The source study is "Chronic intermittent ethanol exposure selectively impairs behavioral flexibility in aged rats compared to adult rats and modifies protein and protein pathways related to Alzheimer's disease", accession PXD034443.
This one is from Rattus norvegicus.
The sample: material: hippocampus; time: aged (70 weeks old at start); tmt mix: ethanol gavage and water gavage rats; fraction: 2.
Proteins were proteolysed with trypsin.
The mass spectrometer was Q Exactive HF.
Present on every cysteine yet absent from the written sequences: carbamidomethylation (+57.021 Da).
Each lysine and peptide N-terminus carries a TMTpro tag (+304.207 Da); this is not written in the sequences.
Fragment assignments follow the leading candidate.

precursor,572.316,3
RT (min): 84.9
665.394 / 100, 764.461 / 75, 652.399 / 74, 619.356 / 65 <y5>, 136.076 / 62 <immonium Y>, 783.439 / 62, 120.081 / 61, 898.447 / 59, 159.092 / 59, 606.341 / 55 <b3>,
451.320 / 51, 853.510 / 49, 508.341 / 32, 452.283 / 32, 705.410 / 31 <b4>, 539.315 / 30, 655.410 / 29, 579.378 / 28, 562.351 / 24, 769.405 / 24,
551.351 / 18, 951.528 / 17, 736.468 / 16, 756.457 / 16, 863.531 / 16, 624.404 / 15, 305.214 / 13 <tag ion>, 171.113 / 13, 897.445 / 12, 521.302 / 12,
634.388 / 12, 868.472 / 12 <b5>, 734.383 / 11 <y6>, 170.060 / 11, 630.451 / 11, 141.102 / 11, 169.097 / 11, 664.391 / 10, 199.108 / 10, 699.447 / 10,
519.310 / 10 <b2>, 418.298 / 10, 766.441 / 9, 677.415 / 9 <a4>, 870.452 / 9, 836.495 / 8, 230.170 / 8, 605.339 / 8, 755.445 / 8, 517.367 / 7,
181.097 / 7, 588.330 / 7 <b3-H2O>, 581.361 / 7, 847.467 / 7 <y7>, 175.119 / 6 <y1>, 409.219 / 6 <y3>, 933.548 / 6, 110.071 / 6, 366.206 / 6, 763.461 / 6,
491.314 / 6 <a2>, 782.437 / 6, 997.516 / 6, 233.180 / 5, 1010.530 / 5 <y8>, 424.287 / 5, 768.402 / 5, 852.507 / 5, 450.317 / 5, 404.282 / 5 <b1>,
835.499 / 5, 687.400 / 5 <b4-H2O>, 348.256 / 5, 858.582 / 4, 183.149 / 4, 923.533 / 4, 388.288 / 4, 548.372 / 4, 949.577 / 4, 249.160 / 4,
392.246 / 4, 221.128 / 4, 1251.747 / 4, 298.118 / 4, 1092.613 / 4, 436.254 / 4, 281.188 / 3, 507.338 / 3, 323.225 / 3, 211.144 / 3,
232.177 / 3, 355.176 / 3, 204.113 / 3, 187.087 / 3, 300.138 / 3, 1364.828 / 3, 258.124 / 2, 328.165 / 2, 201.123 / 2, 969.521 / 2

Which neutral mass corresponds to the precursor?
From (m/z − 1.00728) × 3 we get 1713.926 Da.

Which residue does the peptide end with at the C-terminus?
Arginine (R)

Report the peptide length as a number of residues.
12 amino acid residues.

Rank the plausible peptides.
VDSVYLDPLAYR - confident, 99%
Probably mixed in: FVNVVPTFGK [z=3] - y1 451.320; y2 508.341; b2 551.351; y3 655.410; b3 665.394; y4 756.457; b4 764.461; y5 853.510; b5 863.531